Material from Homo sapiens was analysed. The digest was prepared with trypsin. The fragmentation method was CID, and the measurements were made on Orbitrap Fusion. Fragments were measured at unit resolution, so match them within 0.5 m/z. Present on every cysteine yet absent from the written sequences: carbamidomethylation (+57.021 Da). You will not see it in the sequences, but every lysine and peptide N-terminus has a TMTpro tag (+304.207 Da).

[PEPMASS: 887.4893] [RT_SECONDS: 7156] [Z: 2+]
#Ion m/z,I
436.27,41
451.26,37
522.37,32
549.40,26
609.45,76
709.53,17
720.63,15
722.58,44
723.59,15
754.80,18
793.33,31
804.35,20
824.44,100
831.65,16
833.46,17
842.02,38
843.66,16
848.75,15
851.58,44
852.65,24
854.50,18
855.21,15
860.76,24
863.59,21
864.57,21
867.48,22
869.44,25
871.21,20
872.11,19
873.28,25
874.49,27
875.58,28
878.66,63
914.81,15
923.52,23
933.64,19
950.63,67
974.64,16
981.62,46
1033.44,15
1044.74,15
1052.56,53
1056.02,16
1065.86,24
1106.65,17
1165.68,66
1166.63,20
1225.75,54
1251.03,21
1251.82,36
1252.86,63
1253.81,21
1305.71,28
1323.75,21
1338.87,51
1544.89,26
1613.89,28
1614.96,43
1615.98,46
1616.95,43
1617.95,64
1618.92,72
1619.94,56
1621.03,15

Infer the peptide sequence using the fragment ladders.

Precursor m/z 887.4893 at 2+ works out to 1772.964 Da neutral mass.

y ladder, read from the C-terminal end, beginning with water plus a proton (19.018):
y1 451.26: +432.24 = K(+304.21)
y2 522.37: +71.11 = A
y3 609.45: +87.08 = S
y4 722.58: +113.13 = L/I
y5 851.58: +129.00 = E
y6 950.63: +99.05 = V
y8 1225.75: +275.12 = possibly C(+57.02) + D, or F + Q, or M(+15.99) + Q
y9 1338.87: +113.12 = L/I
The whole peptide (MH+) lies 435.10 above the last y ion, matching M with the terminal +304.21

b series, N-terminal end first, starting from the mass of a proton (1.007):
b1 436.27: +435.26 = M with the terminal +304.21
b2 549.40: +113.13 = L/I
b3 709.53: +160.13 = C(+57.02)
b4 824.44: +114.91 = D
b5 923.52: +99.08 = V
b6 1052.56: +129.04 = E
b7 1165.68: +113.12 = L/I
b9 1323.75: +158.07 = possibly A + S, or G + T
The gap from the last b ion to the whole peptide (MH+, less water) is 432.21, which corresponds to K(+304.21)

Match: MICDVEISAK, calculated mass 1772.966 Da. The steps do not tell L from I, so the letters chosen there are not shown by the ladders.

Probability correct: 99%
Fragment matches: 436.27 (b(1)); 451.26 (y(1)); 522.37 (y(2)); 549.40 (b(2)); 609.45 (y(3)); 709.53 (b(3)); 722.58 (y(4)); 723.59 (y(4) isotope); 824.44 (b(4)); 851.58 (y(5)); 852.65 (y(5) isotope); 878.66 (precursor-H2O^2); 923.52 (b(5)); 933.64 (y(6)-NH3); 950.63 (y(6)); 1052.56 (b(6)); 1165.68 (b(7)); 1166.63 (b(7) isotope); 1225.75 (y(8)); 1305.71 (b(9)-H2O); 1323.75 (b(9)); 1338.87 (y(9))